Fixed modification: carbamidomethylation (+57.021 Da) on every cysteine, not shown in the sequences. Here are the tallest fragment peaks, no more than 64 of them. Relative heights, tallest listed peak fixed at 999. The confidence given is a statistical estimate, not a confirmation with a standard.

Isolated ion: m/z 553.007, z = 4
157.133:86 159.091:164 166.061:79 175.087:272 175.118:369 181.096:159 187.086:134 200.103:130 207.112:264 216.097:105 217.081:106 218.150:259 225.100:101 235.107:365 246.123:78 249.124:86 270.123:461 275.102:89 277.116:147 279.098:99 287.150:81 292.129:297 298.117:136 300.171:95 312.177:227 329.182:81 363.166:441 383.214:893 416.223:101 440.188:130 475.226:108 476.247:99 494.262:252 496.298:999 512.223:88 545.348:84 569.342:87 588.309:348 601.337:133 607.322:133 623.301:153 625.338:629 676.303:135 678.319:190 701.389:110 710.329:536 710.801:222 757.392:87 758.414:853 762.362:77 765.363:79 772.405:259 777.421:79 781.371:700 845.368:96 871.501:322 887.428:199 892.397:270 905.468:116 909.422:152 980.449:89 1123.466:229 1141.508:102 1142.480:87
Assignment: QWSQIHSEYYDFEIAHR
Confidence in the match: 90%
Molecular formula: C101H137N27O30 | Backbone bonds with an ion: 7 of 16 | Taxon: Sordaria macrospora | Order not fixed by the main ion series: Q1-Y10
Matched peaks:
- immonium W, 159.091
- y1, 175.118
- a2, 287.150
- b2-NH3, 298.117
- y2, 312.177
- internal SQI, 329.182
- y3, 383.214
- y4, 496.298
- b4-H2O, 512.223
- y5, 625.338
- b6-H2O, 762.362
- y6, 772.405
- y7, 887.428
- b9-H2O, 1141.508
- b9-NH3, 1142.480
Apparently also in the isolation window: YAIGILNEGR, charge 2, m/z 553.30; its peaks: b2 235.107, y4 475.226, y5 588.309, y6 701.389, y7 758.414, y8 871.501

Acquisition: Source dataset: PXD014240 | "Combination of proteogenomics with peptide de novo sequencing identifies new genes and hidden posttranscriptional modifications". The sample originates from Sordaria macrospora. Experimental condition: strain: R19027 (wild type); genotype: wild type; genome: PRJNA391581; material: mycelium; time: 7 days; medium: BMM liquid medium; method: trypsin digestion, pH 8. Proteins were subjected to digestion with trypsin.